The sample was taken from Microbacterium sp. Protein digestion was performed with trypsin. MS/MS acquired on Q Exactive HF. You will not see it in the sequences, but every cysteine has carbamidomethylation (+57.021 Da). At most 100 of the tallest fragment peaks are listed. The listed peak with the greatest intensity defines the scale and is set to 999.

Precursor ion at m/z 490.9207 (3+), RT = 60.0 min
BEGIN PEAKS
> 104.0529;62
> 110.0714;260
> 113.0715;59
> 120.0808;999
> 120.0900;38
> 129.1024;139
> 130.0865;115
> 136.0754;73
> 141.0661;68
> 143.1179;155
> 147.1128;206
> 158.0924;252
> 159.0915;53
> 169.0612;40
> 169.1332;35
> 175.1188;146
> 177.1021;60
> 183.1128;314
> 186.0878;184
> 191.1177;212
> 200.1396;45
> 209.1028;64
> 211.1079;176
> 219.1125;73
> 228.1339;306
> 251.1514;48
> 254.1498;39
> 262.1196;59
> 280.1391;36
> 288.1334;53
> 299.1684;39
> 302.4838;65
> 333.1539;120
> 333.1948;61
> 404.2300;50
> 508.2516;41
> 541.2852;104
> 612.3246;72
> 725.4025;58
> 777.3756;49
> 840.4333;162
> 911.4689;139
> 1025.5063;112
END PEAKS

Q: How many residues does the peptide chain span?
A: The peptide has 13 residues.

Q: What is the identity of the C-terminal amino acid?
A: Residue: lysine (K).

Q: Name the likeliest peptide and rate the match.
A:
- LNAFNADLAHAWK	0.99

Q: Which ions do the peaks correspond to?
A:
y1	147.1128
y2	333.1948
y3	404.2300
y4	541.2852
y5	612.3246
y6	725.4025
y7	840.4333
y8	911.4689
y9	1025.5063
b2	228.1339
b3	299.1684
y1-H2O	129.1024
y1-NH3	130.0865
b2-NH3	211.1079
a2	200.1396
internal-NA-CO	158.0924
internal-NA	186.0878
internal-AF-CO	191.1177
internal-AH	209.1028
internal-AF	219.1125
internal-FN	262.1196
internal-AHA	280.1391
internal-NAF	333.1539
imm H	110.0714
imm F	120.0808
imm W	159.0915

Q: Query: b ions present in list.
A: b2 and b3.

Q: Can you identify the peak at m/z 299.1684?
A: m/z 299.1684: b3, the first 3 residues (LNA), charge 1+.

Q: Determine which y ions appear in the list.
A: y1, y2, y3, y4, y5, y6, y7, y8 and y9.